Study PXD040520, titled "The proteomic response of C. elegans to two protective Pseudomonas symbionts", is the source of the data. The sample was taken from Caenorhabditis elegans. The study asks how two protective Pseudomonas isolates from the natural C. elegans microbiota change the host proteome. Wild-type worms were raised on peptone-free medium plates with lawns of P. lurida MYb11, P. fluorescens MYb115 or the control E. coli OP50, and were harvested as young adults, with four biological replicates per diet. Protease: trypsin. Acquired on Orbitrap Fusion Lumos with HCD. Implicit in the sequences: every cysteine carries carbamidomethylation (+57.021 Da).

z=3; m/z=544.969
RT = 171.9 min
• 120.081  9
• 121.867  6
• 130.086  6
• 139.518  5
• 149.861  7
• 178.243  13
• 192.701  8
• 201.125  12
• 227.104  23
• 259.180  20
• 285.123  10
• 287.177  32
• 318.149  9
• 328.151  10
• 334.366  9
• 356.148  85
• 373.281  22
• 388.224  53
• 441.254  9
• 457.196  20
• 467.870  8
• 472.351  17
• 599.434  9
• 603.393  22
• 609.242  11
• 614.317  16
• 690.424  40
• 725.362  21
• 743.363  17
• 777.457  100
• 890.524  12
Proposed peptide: [Delta:H(2)C(2)]-IFTPEEISSMVLLK
Posterior probability: 90%
Modified residues: an acetaldehyde adduct on the N-terminus
Monoisotopic mass: 1631.8844 Da
Bonds covered: 9 of 13
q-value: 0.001
Protein: Heat shock protein hsp-1 (hsp-1, P09446)
Position in protein: 114-127
Organism: Caenorhabditis elegans
Neutral mass: 1631.885 Da
Peak labels: 777.457 -> y7, 356.148 -> internal PEE, 388.224 -> b3, 690.424 -> y6, 287.177 -> b2, 227.104 -> internal PE, 373.281 -> y3, 603.393 -> y5, 259.180 -> a2, 457.196 -> internal TPEE, 472.351 -> y4, 743.363 -> b6, 614.317 -> b5, 201.125 -> internal IS, 328.151 -> internal TPE, 318.149 -> internal SMV, 120.081 -> immonium F, 130.086 -> y1-NH3